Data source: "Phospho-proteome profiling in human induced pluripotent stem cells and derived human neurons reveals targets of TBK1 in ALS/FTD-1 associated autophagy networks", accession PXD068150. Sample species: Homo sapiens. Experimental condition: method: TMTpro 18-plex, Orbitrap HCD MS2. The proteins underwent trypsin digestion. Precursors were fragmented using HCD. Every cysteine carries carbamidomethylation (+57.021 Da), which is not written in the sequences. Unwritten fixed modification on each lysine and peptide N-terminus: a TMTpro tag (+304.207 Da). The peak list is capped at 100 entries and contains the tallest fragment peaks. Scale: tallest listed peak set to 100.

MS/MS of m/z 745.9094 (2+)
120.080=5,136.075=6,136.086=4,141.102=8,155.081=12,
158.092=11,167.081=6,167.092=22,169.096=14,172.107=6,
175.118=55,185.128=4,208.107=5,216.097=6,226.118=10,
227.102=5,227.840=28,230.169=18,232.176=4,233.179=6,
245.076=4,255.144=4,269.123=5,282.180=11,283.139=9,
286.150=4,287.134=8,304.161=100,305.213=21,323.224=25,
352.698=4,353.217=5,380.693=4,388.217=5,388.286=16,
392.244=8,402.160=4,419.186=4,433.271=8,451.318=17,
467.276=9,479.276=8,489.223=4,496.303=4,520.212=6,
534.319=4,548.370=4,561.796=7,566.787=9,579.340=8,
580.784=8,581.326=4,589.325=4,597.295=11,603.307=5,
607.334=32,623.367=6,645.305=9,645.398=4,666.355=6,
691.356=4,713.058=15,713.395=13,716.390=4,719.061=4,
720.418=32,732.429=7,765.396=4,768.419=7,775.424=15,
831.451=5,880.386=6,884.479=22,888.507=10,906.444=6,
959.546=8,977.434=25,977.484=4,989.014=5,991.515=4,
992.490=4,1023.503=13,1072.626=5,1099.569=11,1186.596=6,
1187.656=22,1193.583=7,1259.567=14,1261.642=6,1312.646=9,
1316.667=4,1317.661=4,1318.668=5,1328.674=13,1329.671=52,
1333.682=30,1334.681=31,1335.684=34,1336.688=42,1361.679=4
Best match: SSQPALALDER (0.99)
Mods: only the fixed ones | Molecular formula: C57[13C]7H108N16[15N]2O22 | Precursor mass error: -1.2 ppm | Explained intensity: 33% | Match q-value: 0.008 | Taxon: Homo sapiens | Peptide ends: one end was not made by the enzyme
Ions assigned: 175.118 (y1+); 304.161 (y2+); 419.186 (y3+); 603.307 (y5+); 716.390 (y6+); 884.479 (y8+); 1099.569 (y10+); 392.244 (b1+); 479.276 (b2+); 607.334 (b3+); 775.424 (b5+); 888.507 (b6+); 959.546 (b7+); 1072.626 (b8+); 1187.656 (b9+); 158.092 (y1-NH3+); 286.150 (y2-H2O+); 287.134 (y2-NH3+); 402.160 (y3-NH3+); 589.325 (b3-H2O+); 579.340 (a3+); 282.180 (internal-PAL); 353.217 (internal-PALA); 581.326 (internal-PALALD); 305.213 (cleaved tag)